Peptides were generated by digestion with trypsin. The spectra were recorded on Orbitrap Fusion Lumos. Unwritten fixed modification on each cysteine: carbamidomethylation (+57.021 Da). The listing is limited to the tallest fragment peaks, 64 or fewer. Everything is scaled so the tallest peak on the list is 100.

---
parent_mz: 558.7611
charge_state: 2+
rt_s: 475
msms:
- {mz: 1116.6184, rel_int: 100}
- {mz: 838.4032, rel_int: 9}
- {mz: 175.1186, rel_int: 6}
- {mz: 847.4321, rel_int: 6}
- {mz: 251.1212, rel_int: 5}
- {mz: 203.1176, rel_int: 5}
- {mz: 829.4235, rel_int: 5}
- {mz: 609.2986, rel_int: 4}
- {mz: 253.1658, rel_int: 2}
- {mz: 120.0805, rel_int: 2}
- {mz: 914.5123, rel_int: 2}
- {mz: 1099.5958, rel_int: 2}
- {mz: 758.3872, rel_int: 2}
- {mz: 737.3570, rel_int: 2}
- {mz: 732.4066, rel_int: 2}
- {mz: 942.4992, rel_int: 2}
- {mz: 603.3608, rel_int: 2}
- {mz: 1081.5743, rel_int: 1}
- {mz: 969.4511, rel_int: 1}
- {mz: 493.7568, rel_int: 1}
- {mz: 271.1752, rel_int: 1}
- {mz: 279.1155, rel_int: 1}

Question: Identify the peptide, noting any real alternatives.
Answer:
  FMTQSAFER | secure

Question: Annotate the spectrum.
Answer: 175.1186 y1, 609.2986 y5, 737.3570 y6, 838.4032 y7, 969.4511 y8, 279.1155 b2, 251.1212 a2, 120.0805 F immonium
Probable co-eluting peptide: LRDEIMALR [z=2] - 603.3608 y5, 732.4066 y6, 758.3872 b6, 829.4235 b7, 847.4321 y7